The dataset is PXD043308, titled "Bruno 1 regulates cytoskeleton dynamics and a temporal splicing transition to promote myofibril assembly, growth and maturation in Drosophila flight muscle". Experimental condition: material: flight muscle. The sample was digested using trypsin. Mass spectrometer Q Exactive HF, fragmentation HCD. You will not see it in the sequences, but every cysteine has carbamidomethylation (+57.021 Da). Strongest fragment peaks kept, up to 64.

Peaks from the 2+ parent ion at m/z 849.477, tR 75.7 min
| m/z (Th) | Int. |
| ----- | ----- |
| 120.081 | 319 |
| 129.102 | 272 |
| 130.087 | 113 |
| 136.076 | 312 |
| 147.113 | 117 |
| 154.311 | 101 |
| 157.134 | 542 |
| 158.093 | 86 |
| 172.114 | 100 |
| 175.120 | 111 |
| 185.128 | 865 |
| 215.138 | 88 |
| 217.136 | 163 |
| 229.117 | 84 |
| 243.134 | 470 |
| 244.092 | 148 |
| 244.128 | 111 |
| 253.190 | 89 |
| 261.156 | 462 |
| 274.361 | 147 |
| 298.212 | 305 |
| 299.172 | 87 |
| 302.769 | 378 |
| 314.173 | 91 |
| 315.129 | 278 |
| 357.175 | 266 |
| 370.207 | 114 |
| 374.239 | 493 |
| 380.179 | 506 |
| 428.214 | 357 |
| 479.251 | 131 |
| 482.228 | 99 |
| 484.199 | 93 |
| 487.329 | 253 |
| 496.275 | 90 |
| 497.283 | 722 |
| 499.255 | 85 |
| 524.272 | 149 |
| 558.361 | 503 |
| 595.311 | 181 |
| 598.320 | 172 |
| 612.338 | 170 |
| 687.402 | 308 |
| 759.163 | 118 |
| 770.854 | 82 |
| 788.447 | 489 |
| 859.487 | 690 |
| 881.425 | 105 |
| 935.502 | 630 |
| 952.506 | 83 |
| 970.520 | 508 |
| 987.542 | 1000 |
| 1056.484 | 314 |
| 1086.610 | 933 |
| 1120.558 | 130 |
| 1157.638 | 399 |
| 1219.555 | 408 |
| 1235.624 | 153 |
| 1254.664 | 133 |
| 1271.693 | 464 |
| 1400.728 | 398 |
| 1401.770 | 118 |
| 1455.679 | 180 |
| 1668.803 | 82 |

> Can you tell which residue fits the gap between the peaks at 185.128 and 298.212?
Between the peaks lies a gap of 113.084, matching leucine or isoleucine (L/I), for which the residue mass is 113.084.

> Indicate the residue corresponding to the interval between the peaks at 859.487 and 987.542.
With a residue mass of 128.059, glutamine (Q) matches the gap of 128.055.

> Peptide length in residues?
16 residues in total.

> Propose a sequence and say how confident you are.
LAIENAVQATEALLNK
Certainty: 0.99
Other possibilities: none in contention

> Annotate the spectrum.
987.542 = y9, 1086.610 = y10, 185.128 = b2, 859.487 = y8, 157.134 = a2, 970.520 = y9-NH3, 558.361 = y5, 374.239 = y3, 788.447 = y7, 243.134 = IE internal, 1271.693 = y12, 261.156 = y2, 1157.638 = y11, 1400.728 = y13, 428.214 = AIEN internal, 687.402 = y6, 298.212 = b3, 315.129 = ENA internal, 129.102 = y1-H2O, 357.175 = IEN internal, 487.329 = y4, 595.311 = b6-NH3, 612.338 = b6, 524.272 = b5-NH3, 244.092 = EN internal, 1254.664 = y12-NH3, 147.113 = y1, 370.207 = AVQA internal, 130.087 = y1-NH3, 244.128 = y2-NH3, 314.173 = AIE internal, 215.138 = IE-CO internal, 299.172 = AVQ internal

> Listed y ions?
y1, y2, y3, y4, y5, y6, y7, y8, y9, y10, y11, y12 and y13.

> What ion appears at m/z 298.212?
m/z 298.212 is assigned as b3, that is, the first 3 residues (LAI), charge 1+.

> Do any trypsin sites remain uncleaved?
No.

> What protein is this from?
Muscle-specific protein 300 kDa (Msp300, M9MRD1), residues 5173 to 5188.